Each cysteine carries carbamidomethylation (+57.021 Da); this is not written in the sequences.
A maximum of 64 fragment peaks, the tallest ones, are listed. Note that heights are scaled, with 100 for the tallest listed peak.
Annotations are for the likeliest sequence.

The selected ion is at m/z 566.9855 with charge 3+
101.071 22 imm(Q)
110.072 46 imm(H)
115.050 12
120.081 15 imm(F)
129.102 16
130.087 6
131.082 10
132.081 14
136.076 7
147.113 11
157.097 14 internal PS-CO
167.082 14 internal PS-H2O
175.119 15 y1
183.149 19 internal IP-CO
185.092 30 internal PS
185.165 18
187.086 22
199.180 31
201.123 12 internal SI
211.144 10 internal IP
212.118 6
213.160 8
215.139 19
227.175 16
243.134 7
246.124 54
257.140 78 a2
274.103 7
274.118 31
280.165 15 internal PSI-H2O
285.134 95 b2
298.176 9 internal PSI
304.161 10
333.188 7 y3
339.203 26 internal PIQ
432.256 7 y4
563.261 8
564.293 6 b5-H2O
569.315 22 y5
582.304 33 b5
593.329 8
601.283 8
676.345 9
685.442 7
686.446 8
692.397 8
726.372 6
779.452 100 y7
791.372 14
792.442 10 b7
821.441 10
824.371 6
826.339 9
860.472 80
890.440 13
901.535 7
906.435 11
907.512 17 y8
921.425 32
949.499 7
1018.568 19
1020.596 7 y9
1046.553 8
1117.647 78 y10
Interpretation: HFPSIPIQPLHVASR
Certainty: 99%
Alternative assignments: none
Chemical formula: C79H123N23O19; Theoretical neutral mass: 1697.9366 Da; Mass error: -1.1 ppm; Intensity explained: 55%; Bonds covered: 9 of 14; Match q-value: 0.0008; Observed mass: 1697.935 Da

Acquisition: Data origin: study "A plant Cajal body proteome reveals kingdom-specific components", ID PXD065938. This sample is of Nicotiana benthamiana origin. Recorded for this sample: material: leaf; extract: streptavidin-enriched biotinylated proteins; treatment: biotin labelling; method: Q Exactive HF, top7; pooled peak list. Proteolytic enzyme: trypsin. Processing: isotope clusters collapsed and converted to charge 1; other peaks left as measured.